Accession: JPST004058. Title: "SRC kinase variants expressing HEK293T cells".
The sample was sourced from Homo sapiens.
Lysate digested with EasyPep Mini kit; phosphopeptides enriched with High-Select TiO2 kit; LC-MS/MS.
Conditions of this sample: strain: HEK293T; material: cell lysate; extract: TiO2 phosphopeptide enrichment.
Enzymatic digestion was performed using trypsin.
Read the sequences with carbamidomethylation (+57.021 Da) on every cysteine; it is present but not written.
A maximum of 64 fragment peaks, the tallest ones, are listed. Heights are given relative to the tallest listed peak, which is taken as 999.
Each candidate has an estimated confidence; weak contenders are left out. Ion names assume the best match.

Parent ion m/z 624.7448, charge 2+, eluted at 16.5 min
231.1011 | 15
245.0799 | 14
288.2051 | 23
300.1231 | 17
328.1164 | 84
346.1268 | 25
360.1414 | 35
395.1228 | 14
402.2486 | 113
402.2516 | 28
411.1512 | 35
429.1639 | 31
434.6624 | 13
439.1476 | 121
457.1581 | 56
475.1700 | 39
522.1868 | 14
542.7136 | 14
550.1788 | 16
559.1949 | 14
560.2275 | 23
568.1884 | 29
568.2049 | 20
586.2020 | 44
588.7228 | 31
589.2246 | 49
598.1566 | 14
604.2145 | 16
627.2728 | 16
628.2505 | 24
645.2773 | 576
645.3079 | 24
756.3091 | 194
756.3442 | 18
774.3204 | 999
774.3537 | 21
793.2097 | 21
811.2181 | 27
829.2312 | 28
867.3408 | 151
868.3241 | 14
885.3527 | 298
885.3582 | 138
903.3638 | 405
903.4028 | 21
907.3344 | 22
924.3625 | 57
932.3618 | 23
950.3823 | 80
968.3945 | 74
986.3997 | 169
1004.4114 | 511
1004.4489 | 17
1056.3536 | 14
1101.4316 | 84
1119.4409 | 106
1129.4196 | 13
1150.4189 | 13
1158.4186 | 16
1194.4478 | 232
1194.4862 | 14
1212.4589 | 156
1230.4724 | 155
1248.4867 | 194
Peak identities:
231.10  internal TE
245.08  b2+
288.21  y2+
328.12  b3-H2O+
346.13  b3+
360.14  internal TEE
402.25  y3+
457.16  b4-H2O+
475.17  b4+
560.23  y8++
586.20  b5-H2O+
604.21  b5+
627.27  y4-H2O+
628.25  y4-NH3+
645.28  y4+
756.31  y5-H2O+
774.32  y5+
829.23  b6-H2O+
885.35  y6-H2O+
903.36  y6+
986.40  y7-H2O+
1004.41  y7+
1056.35  b8-H2O+
1101.43  y8-H2O+
1119.44  y8+
1248.49  p+
Leading candidate: EDTEEY[Phospho]NLR
Confidence in the match: confident, 99%
PTMs: phosphorylation on Y6
Formula: C48H74N13O24P
Precursor mass error: +3.5 ppm
Matched intensity: 70%
Cleavages seen: 7 of 8
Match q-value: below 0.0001
Neutral mass: 1247.475 Da